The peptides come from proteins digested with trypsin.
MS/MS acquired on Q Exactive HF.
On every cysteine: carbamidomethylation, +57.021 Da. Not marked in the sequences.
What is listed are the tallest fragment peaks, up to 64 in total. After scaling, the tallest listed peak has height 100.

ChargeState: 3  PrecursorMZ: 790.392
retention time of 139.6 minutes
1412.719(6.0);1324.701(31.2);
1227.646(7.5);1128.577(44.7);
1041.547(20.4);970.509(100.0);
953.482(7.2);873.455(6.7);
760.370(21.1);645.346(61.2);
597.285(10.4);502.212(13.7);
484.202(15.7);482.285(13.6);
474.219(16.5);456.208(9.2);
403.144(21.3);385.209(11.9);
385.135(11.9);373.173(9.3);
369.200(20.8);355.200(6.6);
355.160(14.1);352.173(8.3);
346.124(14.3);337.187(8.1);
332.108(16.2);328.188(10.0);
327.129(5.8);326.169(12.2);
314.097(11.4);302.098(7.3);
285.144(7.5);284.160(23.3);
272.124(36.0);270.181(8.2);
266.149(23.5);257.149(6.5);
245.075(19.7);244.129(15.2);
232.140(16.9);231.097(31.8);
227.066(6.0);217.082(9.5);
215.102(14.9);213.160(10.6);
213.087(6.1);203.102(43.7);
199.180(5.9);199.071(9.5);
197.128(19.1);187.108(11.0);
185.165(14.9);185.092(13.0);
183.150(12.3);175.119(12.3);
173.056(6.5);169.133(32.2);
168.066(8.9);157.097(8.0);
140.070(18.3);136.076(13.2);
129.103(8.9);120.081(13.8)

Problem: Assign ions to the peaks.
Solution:
175.12: y1 +R
232.14: y2 +G
369.20: y3 +H
482.29: y4 +L
645.35: y5 +Y
760.37: y6 +D
873.46: y7 +L
970.51: y8 +P
1041.55: y9 +A
1128.58: y10 +S
1227.65: y11 +V
1324.70: y12 +P
231.10: b2 +TE
346.12: b3 +D
403.14: b4 +G
502.21: b5 +V
352.17: y3-NH3
953.48: y8-NH3
213.09: b2-H2O
385.14: b4-H2O
484.20: b5-H2O
597.29: b6-H2O
203.10: a2
474.22: a5
129.10: int GV-CO
157.10: int GV
169.13: int PV-CO
173.06: int DG
185.09: int SP
185.17: int VL-CO
187.11: int VS
197.13: int PV
199.07: int ES-H2O
213.16: int VL
215.10: int VD
217.08: int ES
227.07: int ED-H2O
245.08: int ED
266.15: int SPV-H2O
270.18: int GVL
272.12: int DGV
284.16: int SPV
302.10: int EDG
314.10: int DES-H2O
326.17: int PLD
328.19: int LVD
332.11: int DES
355.20: int PVSA
385.21: int DGVL
136.08: Y immonium

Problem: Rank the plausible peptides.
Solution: TEDGVLVDESPVSAPLDYLHGR
Confidence in the match: 99%

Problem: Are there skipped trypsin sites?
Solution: No missed cleavages.

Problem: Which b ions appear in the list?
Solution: b2, b3, b4 and b5.